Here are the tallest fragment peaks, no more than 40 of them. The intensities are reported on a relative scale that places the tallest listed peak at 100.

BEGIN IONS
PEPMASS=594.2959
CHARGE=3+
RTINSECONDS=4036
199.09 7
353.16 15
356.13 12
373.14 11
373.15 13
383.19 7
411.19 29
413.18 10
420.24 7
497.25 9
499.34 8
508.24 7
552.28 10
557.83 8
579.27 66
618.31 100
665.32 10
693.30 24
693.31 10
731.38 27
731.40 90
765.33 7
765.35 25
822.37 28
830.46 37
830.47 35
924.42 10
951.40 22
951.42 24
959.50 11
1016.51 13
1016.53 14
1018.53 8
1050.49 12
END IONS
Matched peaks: {"internal GEEG": 373.14, "internal WGE": 373.15, "a4+": 383.19, "b4+": 411.19, "b5+": 508.24, "b6+": 579.27, "y6+": 618.31, "y7+": 731.40, "b7+": 765.35, "b8+": 822.37, "y8+": 830.46, "b9+": 951.42, "y9+": 959.50, "y10+": 1016.53, "b10+": 1050.49}
Possible identities: {"HAAMPAWGEVIGEEGVK": "99%"}
Mass error: +2.5 ppm; Matched intensity: 65%; Measured neutral mass: 1779.866 Da; Residues the ladder does not order: H1-M4, G12-K17

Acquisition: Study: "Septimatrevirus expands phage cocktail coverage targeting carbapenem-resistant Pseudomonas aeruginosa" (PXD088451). Enzyme used for proteolysis: trypsin. Measurements were performed with timsTOF HT as the instrument.